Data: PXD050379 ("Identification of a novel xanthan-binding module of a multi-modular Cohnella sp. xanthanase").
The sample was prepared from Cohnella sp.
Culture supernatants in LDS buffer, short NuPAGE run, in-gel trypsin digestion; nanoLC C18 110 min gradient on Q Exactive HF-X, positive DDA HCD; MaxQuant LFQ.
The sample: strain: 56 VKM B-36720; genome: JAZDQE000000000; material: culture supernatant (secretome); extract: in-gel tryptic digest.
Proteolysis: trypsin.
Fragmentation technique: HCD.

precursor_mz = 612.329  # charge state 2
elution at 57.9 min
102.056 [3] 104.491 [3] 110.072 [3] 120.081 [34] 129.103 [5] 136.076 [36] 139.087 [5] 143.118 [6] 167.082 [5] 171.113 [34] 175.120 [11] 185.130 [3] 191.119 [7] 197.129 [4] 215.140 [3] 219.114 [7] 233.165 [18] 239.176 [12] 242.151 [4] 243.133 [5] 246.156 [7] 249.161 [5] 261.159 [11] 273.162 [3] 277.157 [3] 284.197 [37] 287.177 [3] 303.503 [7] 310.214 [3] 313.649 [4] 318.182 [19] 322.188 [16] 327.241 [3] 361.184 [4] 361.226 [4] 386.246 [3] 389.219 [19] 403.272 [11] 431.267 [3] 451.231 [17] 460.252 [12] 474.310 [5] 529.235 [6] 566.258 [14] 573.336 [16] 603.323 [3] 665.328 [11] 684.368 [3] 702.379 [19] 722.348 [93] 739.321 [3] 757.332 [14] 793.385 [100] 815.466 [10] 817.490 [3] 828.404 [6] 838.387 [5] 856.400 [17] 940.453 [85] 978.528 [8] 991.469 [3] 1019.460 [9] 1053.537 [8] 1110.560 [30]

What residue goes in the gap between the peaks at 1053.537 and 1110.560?
The separation is 57.023, consistent with glycine (G) at residue mass 57.021.

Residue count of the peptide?
The peptide has 11 residues.

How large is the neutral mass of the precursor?
Result 1222.643 Da; calc: (m/z − 1.00728) × 2.

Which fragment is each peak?
immonium E	102.056
immonium F	120.081
a2	143.118
b2	171.113
y1	175.120
int(FA-CO)	191.119
int(FA)	219.114
int(LF-CO)	233.165
int(LF)	261.159
b3	284.197
int(GLF)	318.182
y2	322.188
int(GLFA)	389.219
a4	403.272
b4	431.267
y3	451.231
y4	566.258
p-H2O^2	603.323
y5	665.328
y6	722.348
y7	793.385
y8	940.453
y9	1053.537
y10	1110.560

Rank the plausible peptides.
IGLFAGVDEFR
Assignment confidence: 99%

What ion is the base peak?
That peak, m/z 793.385, is y7: the last 7 residues (AGVDEFR), charge 1+.

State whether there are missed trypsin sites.
No, none.